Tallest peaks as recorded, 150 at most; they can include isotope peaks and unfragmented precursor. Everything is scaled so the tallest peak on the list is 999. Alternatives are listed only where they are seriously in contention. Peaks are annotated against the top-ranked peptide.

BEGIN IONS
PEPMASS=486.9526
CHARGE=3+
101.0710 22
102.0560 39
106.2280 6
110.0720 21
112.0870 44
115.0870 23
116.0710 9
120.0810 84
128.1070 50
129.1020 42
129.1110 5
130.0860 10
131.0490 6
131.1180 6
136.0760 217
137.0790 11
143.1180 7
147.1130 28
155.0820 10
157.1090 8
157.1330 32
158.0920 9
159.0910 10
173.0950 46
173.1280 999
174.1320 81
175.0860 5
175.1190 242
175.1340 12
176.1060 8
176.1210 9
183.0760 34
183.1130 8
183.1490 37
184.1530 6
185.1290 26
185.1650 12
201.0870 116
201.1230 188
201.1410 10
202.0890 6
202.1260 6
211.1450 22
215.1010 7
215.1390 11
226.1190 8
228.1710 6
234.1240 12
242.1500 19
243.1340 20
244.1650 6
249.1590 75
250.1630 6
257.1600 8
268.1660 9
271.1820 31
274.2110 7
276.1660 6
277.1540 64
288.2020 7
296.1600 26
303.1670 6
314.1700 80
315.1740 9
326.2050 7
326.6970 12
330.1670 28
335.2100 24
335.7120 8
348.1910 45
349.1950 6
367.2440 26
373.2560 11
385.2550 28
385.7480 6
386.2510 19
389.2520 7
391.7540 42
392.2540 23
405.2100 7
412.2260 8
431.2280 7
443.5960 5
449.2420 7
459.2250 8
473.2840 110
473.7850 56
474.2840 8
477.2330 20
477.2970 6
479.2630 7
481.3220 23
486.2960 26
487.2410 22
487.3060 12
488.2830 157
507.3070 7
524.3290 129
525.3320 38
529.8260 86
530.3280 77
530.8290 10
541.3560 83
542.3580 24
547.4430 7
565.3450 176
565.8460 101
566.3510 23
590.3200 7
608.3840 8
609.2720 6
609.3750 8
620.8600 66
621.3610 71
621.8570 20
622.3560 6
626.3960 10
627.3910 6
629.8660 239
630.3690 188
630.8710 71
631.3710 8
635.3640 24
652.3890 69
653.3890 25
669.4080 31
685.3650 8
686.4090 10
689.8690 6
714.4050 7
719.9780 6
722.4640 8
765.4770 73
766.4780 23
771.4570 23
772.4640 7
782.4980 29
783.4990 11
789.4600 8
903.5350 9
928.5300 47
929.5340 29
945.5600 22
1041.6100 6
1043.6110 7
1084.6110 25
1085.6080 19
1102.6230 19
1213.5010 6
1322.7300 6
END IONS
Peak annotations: [(173.1280, "a(2)"), (175.1190, "y(1)"), (629.8660, "y(10)++"), (136.0760, "Imm-Y"), (201.1230, "b(2)"), (630.3690, "y(10)++ isotope"), (565.3450, "y(9)++"), (524.3290, "y(4)-NH3"), (201.0870, "int EA"), (473.2840, "y(7)++"), (565.8460, "y(9)++ isotope"), (529.8260, "y(8)++"), (541.3560, "y(4)"), (174.1320, "a(2) isotope"), (314.1700, "int LEA"), (530.3280, "y(8)++ isotope"), (249.1590, "int LY-CO"), (765.4770, "y(6)-NH3"), (630.8710, "y(10)++ 2nd isotope"), (621.3610, "y(10)-H2O++ isotope"), (652.3890, "y(5)-NH3"), (620.8600, "y(10)-H2O++"), (277.1540, "int LY"), (473.7850, "y(7)++ isotope"), (928.5300, "y(7)-NH3"), (348.1910, "int ALY"), (112.0870, "Imm-R-NH3"), (391.7540, "y(6)++"), (102.0560, "Imm-E"), (525.3320, "y(4)-NH3 isotope"), (183.1490, "int PL-CO"), (183.0760, "int EA-H2O"), (157.1330, "int AL-CO"), (669.4080, "y(5)"), (271.1820, "y(4)++"), (782.4980, "y(6)"), (929.5340, "y(7)-NH3 isotope"), (330.1670, "b(3)"), (296.1600, "int LEA-H2O"), (185.1290, "int AL"), (367.2440, "int PLR"), (653.3890, "y(5)-NH3 isotope"), (335.2100, "y(5)++"), (542.3580, "y(4) isotope"), (392.2540, "y(6)++ isotope"), (766.4780, "y(6)-NH3 isotope"), (566.3510, "y(9)++ 2nd isotope"), (945.5600, "y(7)"), (101.0710, "Imm-Q"), (211.1450, "int PL"), (477.2330, "int EALY"), (621.8570, "y(10)-H2O++ 2nd isotope"), (243.1340, "int LE"), (242.1500, "int LQ"), (175.1340, "a(2) 2nd isotope"), (326.6970, "y(5)-NH3++"), (137.0790, "Imm-Y isotope"), (783.4990, "y(6) isotope"), (215.1390, "int LE-CO"), (686.4090, "y(11)++"), (530.8290, "y(8)++ 2nd isotope"), (158.0920, "y(1)-NH3"), (176.1210, "y(1) isotope"), (315.1740, "int LEA isotope"), (183.1130, "b(2)-H2O"), (474.2840, "y(7)++ 2nd isotope"), (157.1090, "y(1)-H2O"), (335.7120, "y(5)++ isotope"), (631.3710, "y(10)++ 3rd isotope"), (226.1190, "int QP"), (405.2100, "int YLQ"), (622.3560, "y(10)-H2O++ 3rd isotope"), (202.0890, "int EA isotope"), (1041.6100, "y(8)-NH3"), (250.1630, "int LY-CO isotope"), (349.1950, "int ALY isotope"), (184.1530, "int PL-CO isotope"), (202.1260, "b(2) isotope")]
Plausible peptides:
1. SLEALYLQPLRR | 99%
Mods: none
Formula: C66H111N19O18
Monoisotopic mass: 1457.8354 Da
Bond coverage: 9 of 11
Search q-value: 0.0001
From protein: Small ribosomal subunit protein uS10m (mrp-10, Q7RYL4)
Observed mass: 1457.836 Da
Residues whose order the peaks leave open: P9-R11

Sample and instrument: Sample source (organism): Neurospora crassa. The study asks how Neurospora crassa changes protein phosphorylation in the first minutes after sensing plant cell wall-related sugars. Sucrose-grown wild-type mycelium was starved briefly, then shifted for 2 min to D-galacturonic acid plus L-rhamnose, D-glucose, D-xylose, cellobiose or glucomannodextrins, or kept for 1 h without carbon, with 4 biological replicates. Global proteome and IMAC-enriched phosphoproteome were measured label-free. The proteins were cleaved with trypsin. Mass spectrometer used: Q Exactive.